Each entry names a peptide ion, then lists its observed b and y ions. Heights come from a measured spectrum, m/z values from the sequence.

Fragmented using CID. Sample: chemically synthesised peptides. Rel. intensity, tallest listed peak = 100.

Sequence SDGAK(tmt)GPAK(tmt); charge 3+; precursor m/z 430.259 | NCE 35
"479.826","100" <y5++>
"272.686","73" <y3++>
"544.366","68" <y3>
"301.197","63" <y4++>
"601.387","55" <y4>
"344.695","42" <b5++>
"376.276","32" <y1>
"421.732","31" <b7++>
"373.206","24" <b6++>
"447.313","24" <y2>
"688.383","22" <b5>
"331.125","17" <b4>
"745.404","16" <b6>
"457.251","10" <b8++>
"260.088","8" <b3>
"515.345","8" <y6++>
"203.066","6" <b2>

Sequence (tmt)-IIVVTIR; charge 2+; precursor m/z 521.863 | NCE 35
"700.472","100" <y6>
"755.523","70" <b5>
"654.475","63" <b4>
"343.254","51" <b1>
"555.407","49" <b3>
"175.119","37" <y1>
"456.338","36" <b2>
"587.388","31" <y5>
"488.319","20" <y4>
"868.607","13" <b6>
"288.203","6" <y2>
"389.251","5" <y3>

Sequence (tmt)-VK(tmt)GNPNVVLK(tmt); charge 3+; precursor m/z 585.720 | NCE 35
"534.832","100" <b6++>
"429.284","44" <b4++>
"633.900","41" <b8++>
"489.360","36" <y2>
"801.540","32" <y5>
"376.276","28" <y1>
"687.497","14" <y4>
"690.442","14" <b9++>
"857.561","11" <b4>
"898.592","11" <y6>
"477.810","10" <b5++>
"713.961","10" <y9++>
"588.428","5" <y3>
"449.800","4" <y6++>
"343.752","3" <b2++>
"372.263","3" <b3++>
"294.718","2" <y3++>
"329.239","2" <b1>
"506.821","2" <y7++>
"1012.635","2" <y7>
"401.273","1" <y5++>
"686.497","1" <b2>
"743.518","1" <b3>
"1069.657","1" <y8>

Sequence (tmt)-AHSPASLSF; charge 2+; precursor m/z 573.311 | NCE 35
"490.772","100" <b8++>
"438.266","41" <b2>
"447.256","17" <b7++>
"390.714","16" <b6++>
"525.298","9" <b3>
"347.198","8" <b5++>
"780.420","7" <b6>
"621.324","6" <y6>
"893.504","6" <b7>
"524.271","5" <y5>
"693.388","5" <b5>
"253.118","4" <y2>
"366.202","2" <y3>
"453.234","2" <y4>
"622.351","2" <b4>
"708.356","2" <y7>

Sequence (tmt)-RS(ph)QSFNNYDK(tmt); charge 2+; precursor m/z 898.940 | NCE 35
"376.276","100" <y1>
"1421.605","81" <b9>
"882.452","44" <y5>
"768.360","18" <b4>
"1029.472","16" <b6>
"654.366","12" <y3>
"711.306","11" <b9++>
"386.271","9" <b1>
"491.303","9" <y2>
"1306.578","8" <b8>
"1116.552","6" <y7>
"1244.611","6" <y8>
"1143.515","5" <b7>
"1411.609","5" <y9>
"653.793","4" <b8++>
"681.328","4" <b3>
"441.730","3" <y5++>
"706.308","3" <y9++>
"915.429","2" <b5>
"515.239","1" <b6++>
"553.270","1" <b2>
"572.261","1" <b7++>
"622.809","1" <y8++>

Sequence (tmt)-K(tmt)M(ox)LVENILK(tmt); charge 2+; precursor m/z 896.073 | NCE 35
"376.276","100" <y1>
"716.487","86" <y4>
"587.428","79" <b1>
"489.360","65" <y2>
"1415.870","56" <b8>
"845.529","51" <y5>
"1075.659","42" <b5>
"1302.786","31" <b7>
"944.598","29" <y6>
"1204.717","28" <y8>
"1057.682","26" <y7>
"946.616","25" <b4>
"1189.702","22" <b6>
"602.444","20" <y3>
"847.548","16" <b3>
"595.354","15" <b6++>
"651.896","15" <b7++>
"708.438","14" <b8++>
"734.464","13" <b2>
"538.333","2" <b5++>
"472.803","1" <y6++>

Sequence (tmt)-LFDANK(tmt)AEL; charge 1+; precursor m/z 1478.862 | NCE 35
"1347.767","100" <b8>
"1147.688","68" <b6>
"874.520","62" <y6>
"1218.725","59" <b7>
"605.350","24" <b3>
"1136.615","20" <y8>
"989.547","13" <y7>
"790.430","9" <b5>
"803.482","9" <y5>
"689.440","7" <y4>
"676.387","4" <b4>
"490.323","2" <b2>

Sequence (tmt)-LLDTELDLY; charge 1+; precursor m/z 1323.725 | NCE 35
"1029.567","100" <b7>
"1142.651","72" <b8>
"801.456","22" <b5>
"571.365","18" <b3>
"914.540","17" <b6>
"672.413","4" <b4>
"456.338","3" <b2>

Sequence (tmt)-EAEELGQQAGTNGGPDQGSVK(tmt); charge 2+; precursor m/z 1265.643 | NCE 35
"1073.579","100" <y9>
"747.456","54" <y5>
"1185.595","32" <b9>
"1114.558","30" <b8>
"986.499","28" <b7>
"801.419","25" <b5>
"688.335","24" <b4>
"1345.691","18" <y12>
"1187.622","17" <y10>
"959.536","15" <y7>
"559.292","14" <b3>
"1783.830","14" <b16>
"619.398","13" <y4>
"1016.557","12" <y8>
"1343.664","12" <b11>
"858.441","11" <b6>
"1457.707","10" <b12>
"1729.867","9" <y16>
"376.276","8" <y1>
"1242.616","8" <b10>
"1416.728","8" <y13>
"430.250","5" <b2>
"475.344","5" <y2>
"562.376","5" <y3>
"862.483","5" <y6>
"1571.750","5" <b14>
"1842.951","5" <y17>
"1288.669","4" <y11>
"1544.787","4" <y14>
"772.897","3" <y14++>
"1051.022","3" <y19++>
"1086.540","3" <y20++>
"1514.728","3" <b13>
"1911.888","3" <b17>
"1971.993","3" <y18>
"359.213","2" <b1>
"673.349","2" <y12++>
"865.437","2" <y16++>
"1668.803","2" <b15>
"1672.845","2" <y15>
"644.838","1" <y11++>

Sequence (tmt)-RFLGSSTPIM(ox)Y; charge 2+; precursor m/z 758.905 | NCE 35
"727.333","100" <y6>
"668.368","47" <b10++>
"594.851","14" <b9++>
"978.557","9" <b7>
"646.424","8" <b3>
"539.253","5" <y4>
"1188.694","5" <b9>
"329.117","3" <y2>
"489.782","2" <b7++>
"538.309","2" <b8++>
"703.445","2" <b4>
"386.271","1" <b1>
"790.477","1" <b5>
"877.509","1" <b6>

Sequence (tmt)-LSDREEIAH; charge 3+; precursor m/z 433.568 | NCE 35
"572.314","100" <b8++>
"536.795","22" <b7++>
"480.253","20" <b6++>
"156.077","19" <y1>
"415.732","13" <b5++>
"377.696","12" <y6++>
"545.313","10" <b3>
"227.114","3" <y2>
"340.198","3" <y3>
"351.211","3" <b4++>
"343.254","2" <b1>
"469.241","2" <y4>
"598.283","1" <y5>